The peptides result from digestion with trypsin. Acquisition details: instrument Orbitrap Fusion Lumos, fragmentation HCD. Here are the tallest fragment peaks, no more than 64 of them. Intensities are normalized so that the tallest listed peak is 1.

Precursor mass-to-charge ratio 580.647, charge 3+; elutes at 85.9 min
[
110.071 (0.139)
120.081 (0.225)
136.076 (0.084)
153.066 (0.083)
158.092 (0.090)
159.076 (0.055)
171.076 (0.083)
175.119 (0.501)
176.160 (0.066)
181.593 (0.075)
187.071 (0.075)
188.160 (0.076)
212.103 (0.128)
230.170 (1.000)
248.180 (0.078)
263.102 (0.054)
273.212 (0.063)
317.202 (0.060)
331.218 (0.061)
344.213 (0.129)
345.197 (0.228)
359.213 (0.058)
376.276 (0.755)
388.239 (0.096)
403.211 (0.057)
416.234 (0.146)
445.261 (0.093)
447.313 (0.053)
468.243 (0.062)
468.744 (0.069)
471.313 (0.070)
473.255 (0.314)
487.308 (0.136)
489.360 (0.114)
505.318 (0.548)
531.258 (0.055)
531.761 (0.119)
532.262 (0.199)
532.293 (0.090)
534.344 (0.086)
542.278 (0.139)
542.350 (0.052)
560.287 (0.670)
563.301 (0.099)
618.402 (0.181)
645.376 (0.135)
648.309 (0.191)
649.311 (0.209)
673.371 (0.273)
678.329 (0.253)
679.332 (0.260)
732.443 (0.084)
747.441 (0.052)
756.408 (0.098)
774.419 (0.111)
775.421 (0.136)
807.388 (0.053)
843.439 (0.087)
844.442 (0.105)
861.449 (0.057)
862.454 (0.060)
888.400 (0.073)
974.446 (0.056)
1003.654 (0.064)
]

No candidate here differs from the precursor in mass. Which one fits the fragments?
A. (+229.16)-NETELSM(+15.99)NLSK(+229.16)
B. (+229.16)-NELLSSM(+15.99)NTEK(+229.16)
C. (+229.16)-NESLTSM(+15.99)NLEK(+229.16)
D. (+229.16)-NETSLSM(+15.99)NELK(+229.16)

C: (+229.16)-NESLTSM(+15.99)NLEK(+229.16). Compare the matched b and y ions: 3 for A, 4 for B, 10 for C and 8 for D.

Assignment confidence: 99%
Marked peaks: 230.170 (cleaved tag); 344.213 (b1); 376.276 (y1); 445.261 (a2); 473.255 (b2); 487.308 (y2-H2O); 505.318 (y2); 532.293 (a3); 542.278 (b3-H2O); 560.287 (b3); 618.402 (y3); 645.376 (a4); 673.371 (b4); 732.443 (y4); 756.408 (b5-H2O); 774.419 (b5); 843.439 (b6-H2O); 861.449 (b6); 862.454 (y5-NH3)